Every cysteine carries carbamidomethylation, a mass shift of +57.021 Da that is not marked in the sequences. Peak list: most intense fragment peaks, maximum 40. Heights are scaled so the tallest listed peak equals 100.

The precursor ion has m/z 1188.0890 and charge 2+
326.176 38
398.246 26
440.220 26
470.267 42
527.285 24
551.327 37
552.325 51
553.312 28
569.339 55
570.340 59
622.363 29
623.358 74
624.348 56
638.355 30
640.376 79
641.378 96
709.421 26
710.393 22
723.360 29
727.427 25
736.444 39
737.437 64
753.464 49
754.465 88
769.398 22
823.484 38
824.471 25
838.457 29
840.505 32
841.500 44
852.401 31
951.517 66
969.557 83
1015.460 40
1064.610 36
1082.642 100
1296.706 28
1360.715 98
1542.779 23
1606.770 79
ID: IAVDAMGGDNAPQAIVEGVM(ox)MAAK
ID confidence: 30%
Close rivals: IAVDAMGGDNAPQAIVEGVMM(ox)AAK (25%)
Annotated peaks (top candidate):
* 470.267 = b5
* 723.360 = y7
* 852.401 = y8
* 1015.460 = b11
* 1296.706 = y13-CH4SO
* 1360.715 = y13

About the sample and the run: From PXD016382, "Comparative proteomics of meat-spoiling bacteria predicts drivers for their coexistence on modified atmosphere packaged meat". Experimental condition: material: bacterial cells; medium: meat simulation medium; time: exponential growth phase. Cleavage enzyme: trypsin. The instrument in this experiment was Q Exactive HF-X; ions were fragmented by HCD.